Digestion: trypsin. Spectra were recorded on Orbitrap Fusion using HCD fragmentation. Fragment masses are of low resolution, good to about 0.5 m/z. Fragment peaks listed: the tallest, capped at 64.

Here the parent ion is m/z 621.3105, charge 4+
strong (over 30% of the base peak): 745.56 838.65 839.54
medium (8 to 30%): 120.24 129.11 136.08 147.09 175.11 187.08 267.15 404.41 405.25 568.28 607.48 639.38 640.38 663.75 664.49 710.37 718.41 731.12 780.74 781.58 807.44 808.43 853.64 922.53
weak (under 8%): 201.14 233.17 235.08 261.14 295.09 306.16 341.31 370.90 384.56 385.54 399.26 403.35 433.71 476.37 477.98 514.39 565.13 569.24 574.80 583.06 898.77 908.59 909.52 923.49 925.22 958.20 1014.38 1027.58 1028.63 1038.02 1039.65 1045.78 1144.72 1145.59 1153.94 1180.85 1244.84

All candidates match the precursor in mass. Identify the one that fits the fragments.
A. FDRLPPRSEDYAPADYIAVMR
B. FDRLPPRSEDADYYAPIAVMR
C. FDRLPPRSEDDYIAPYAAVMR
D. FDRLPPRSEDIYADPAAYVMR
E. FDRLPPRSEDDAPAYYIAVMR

D fits best. Matched b and y ions: 8 for A, 9 for B, 12 for C, 17 for D and 8 for E.

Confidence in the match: 0.99
Peak labels:
* 136.08 = imm Y
* 175.11 = y1
* 235.08 = a2
* 306.16 = y2
* 404.41 = y7^2+
* 405.25 = y3
* 514.39 = b4-H2O
* 568.28 = y4
* 569.24 = y4 isotope
* 607.48 = b10^2+
* 639.38 = y5
* 663.75 = b11^2+
* 710.37 = y6
* 745.56 = b12^2+
* 780.74 = b13^2+
* 807.44 = y7
* 808.43 = y7 isotope
* 838.65 = b14^2+
* 922.53 = y8 or b16^2+
* 958.20 = b17^2+
* 1039.65 = b18^2+